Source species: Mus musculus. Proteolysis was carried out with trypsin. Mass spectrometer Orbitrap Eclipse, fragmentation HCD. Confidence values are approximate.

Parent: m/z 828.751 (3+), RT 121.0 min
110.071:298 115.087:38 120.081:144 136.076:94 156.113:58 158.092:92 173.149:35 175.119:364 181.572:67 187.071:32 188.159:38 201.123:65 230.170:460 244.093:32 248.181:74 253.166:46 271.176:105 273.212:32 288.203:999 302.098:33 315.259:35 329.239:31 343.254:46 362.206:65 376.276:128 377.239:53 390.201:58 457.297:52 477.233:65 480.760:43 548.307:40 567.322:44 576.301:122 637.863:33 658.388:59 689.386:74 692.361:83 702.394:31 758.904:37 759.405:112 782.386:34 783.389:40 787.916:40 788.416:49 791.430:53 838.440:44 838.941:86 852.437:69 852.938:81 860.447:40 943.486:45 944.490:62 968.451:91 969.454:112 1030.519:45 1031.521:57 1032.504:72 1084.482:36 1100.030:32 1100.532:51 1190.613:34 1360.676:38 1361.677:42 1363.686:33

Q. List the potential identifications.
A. (+229.16)-C(+57.02)SVIRDSLLQDGEFTMDLR [firm]

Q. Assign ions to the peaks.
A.
175.119  y1
288.203  y2
782.386  y6
968.451  y8
390.201  b1
477.233  b2
576.301  b3
689.386  b4
480.760  b6++
758.904  b11++
158.092  y1-NH3
271.176  y2-NH3
943.486  b6-NH3
1030.519  b7-NH3
1032.504  b16-H2O++
362.206  a1
548.307  a3
187.071  internal-GE
201.123  internal-SL
244.093  internal-QD
302.098  internal-DGE
120.081  Imm-F
230.170  whole tag
969.454  y8 isotope
1031.521  b7-NH3 isotope

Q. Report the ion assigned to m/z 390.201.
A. m/z 390.201 = b1; the first residue (C), charge 1+.